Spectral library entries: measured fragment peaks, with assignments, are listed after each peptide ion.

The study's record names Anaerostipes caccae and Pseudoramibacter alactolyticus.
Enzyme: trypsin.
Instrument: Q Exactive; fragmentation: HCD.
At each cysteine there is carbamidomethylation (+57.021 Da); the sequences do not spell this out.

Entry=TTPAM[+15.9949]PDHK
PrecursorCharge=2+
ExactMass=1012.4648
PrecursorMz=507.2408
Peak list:
72.081 : 347
74.061 : 248 (a(1))
84.045 : 338
84.081 : 526 (imm(K-NH3))
86.097 : 1000
101.071 : 208
110.072 : 518 (imm(H))
112.076 : 166
116.082 : 88
128.082 : 182
129.102 : 951 (y(1)-H2O)
130.087 : 821 (y(1)-NH3)
130.096 : 151
131.118 : 136
136.076 : 146
141.102 : 220
147.113 : 311 (y(1))
154.097 : 184
156.077 : 111
157.097 : 316
169.097 : 200
173.128 : 247
175.107 : 752 (a(2))
175.118 : 103
201.086 : 87
201.123 : 114
203.103 : 512 (b(2))
209.104 : 104
228.097 : 116
261.163 : 87
284.172 : 388 (y(2))
299.176 : 212
316.132 : 223 (int(PAM[+15.9949]))
350.143 : 92 (int(PDH))
357.665 : 104 (y(6)++)
362.202 : 109
365.186 : 137
368.710 : 159
369.207 : 111
374.193 : 254 (y(7)-CH4SO++)
376.219 : 86
397.187 : 367 (y(7)-H2O++)
406.192 : 671 (y(7)++)
444.218 : 99
460.288 : 208
476.217 : 206
478.237 : 112 (y(4)-H2O)
496.251 : 274 (y(4))
497.784 : 98
512.246 : 96
528.211 : 111 (int(PAM[+15.9949]PD))
540.454 : 85
597.346 : 181
643.280 : 160 (y(5))
650.324 : 104 (y(6)-CH4SO)
665.267 : 99 (int(PAM[+15.9949]PDH))
668.384 : 349
714.316 : 207
747.375 : 424 (y(7)-CH4SO)
767.455 : 128
768.447 : 106
772.376 : 144
793.357 : 123
811.371 : 567 (y(7))
//
Reliability: 99%

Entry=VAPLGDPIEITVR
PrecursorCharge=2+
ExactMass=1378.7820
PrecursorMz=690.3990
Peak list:
102.055 : 43 (imm(E))
104.238 : 23
110.071 : 41
112.183 : 22
115.763 : 25
120.081 : 164
127.087 : 23
129.102 : 120
131.082 : 26
136.075 : 98
143.118 : 75 (a(2))
147.113 : 52
159.077 : 34
171.113 : 76 (b(2))
173.129 : 25 (int(TV-CO))
175.119 : 72 (y(1))
183.149 : 548 (int(PL-CO))
185.165 : 30
191.118 : 30
200.105 : 27
201.124 : 34 (int(TV))
204.134 : 34
211.144 : 245 (int(PL))
212.103 : 30
219.148 : 27
265.118 : 24
268.166 : 113 (b(3))
286.141 : 33 (int(LGD))
301.187 : 128
335.732 : 31
375.233 : 54 (y(3))
383.192 : 413 (int(PLGD))
415.231 : 33
488.318 : 45 (y(4))
498.295 : 26
605.344 : 260 (y(11)++)
617.352 : 65 (y(5))
617.981 : 26
738.194 : 28
757.413 : 31
824.498 : 45
827.499 : 1000 (y(7))
942.510 : 105 (y(8))
999.550 : 563 (y(9))
1112.623 : 181 (y(10))
1130.895 : 32
1209.677 : 124 (y(11))
//
Reliability: 99%

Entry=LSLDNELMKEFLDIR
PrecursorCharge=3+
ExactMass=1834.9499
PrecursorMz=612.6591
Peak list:
129.102 : 125
129.327 : 29
136.075 : 34
153.577 : 31
160.529 : 30
173.128 : 258 (a(2))
175.119 : 167 (y(1))
185.126 : 36
201.123 : 229 (b(2))
202.781 : 37
244.094 : 57 (int(NE))
281.394 : 39
288.203 : 1000 (y(2))
296.194 : 41 (b(3)-H2O)
312.154 : 46
356.067 : 59
357.069 : 101
357.181 : 46
359.121 : 83 (int(DNE))
403.232 : 65 (y(3))
472.208 : 92 (int(LDNE))
516.313 : 66 (y(4))
663.387 : 155 (y(5))
704.372 : 182 (y(11)++)
761.885 : 153 (y(12)++)
762.378 : 209
792.428 : 290 (y(6))
818.424 : 178 (y(13)++)
847.487 : 52
861.938 : 324 (y(14)++)
920.517 : 279 (y(7))
1051.563 : 337 (y(8))
1120.540 : 78
1164.655 : 146 (y(9))
1235.577 : 68
1236.551 : 59
1348.655 : 86
1435.668 : 73
1436.673 : 94
//
Reliability: 99%